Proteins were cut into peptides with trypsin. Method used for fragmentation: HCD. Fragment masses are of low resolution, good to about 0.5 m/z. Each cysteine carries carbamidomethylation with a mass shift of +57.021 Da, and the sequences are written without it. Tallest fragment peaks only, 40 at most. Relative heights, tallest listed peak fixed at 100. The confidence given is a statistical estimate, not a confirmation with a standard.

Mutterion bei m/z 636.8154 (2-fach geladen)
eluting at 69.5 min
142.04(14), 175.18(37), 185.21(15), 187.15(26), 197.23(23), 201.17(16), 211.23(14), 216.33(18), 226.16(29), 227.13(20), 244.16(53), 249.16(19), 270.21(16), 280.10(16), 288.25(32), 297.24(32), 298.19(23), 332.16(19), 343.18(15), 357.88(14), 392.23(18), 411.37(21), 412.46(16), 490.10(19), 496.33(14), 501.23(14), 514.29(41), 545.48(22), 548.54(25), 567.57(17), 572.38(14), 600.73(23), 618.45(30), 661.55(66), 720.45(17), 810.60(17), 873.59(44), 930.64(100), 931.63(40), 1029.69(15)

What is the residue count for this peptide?
Residues: 11.

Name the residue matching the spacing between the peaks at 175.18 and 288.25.
Between the peaks lies a gap of 113.07, matching leucine or isoleucine (L/I), for which the residue mass is 113.08.

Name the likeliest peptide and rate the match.
1) ENVGPDFPELR, 99%

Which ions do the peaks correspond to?
- y1, 175.18
- a2, 216.33
- b2-H2O, 226.16
- b2, 244.16
- y2-H2O, 270.21
- y2, 288.25
- b3, 343.18
- y4-H2O, 496.33
- y4, 514.29
- y10++, 572.38
- y5, 661.55
- y7, 873.59
- y8, 930.64
- y8 13C, 931.63
- y9, 1029.69

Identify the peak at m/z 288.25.
m/z 288.25 represents y2, namely the last 2 residues (LR), charge 1+.

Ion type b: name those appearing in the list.
b2 and b3.

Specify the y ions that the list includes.
y1, y2, y4, y5, y7, y8, y9 and y10.

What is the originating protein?
V-type ATP synthase alpha chain (atpA, Q9RWG8), residues 444 to 454.